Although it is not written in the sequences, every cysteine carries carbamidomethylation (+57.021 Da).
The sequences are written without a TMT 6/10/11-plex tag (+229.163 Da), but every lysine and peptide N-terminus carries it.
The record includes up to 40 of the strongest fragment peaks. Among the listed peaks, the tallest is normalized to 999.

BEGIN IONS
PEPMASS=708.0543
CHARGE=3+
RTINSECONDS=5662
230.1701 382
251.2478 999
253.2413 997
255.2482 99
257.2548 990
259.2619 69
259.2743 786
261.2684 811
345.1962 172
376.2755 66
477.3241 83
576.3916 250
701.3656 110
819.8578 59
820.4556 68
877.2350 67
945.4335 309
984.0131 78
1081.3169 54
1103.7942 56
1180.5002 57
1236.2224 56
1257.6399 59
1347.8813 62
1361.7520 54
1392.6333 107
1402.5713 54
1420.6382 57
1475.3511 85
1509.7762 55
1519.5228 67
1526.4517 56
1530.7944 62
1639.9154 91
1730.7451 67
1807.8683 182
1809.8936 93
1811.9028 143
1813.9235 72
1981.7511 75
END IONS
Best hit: DNIEEDKEDVTK
Reliability: 0.90
Could also be: none in contention
Modifications: only the fixed ones
Molecular formula: C82[13C]12H155N18[15N]3O33
Monoisotopic mass: 2121.1410 Da
Mass error: +0.0 ppm
Intensity explained: 18%
From protein: Rootletin (MGAL_10B030738, A0A8B6DTX0)
Assigned peaks: 230.1701 tag ion, 345.1962 b_1, 376.2755 y_1, 477.3241 y_2, 576.3916 y_3, 701.3656 b_4, 820.4556 y_5, 945.4335 b_6

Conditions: Source species: Mytilus galloprovincialis. The sample: run type: fraction series; material: gills; mixed conditions: control, solvent control (acetone) and TDCPP 10 µg/L at 7 and 28 days; extract: high pH reversed-phase peptide fraction; fraction: fraction 1. Digest: trypsin. The experiment used LTQ Orbitrap Elite as its mass spectrometer.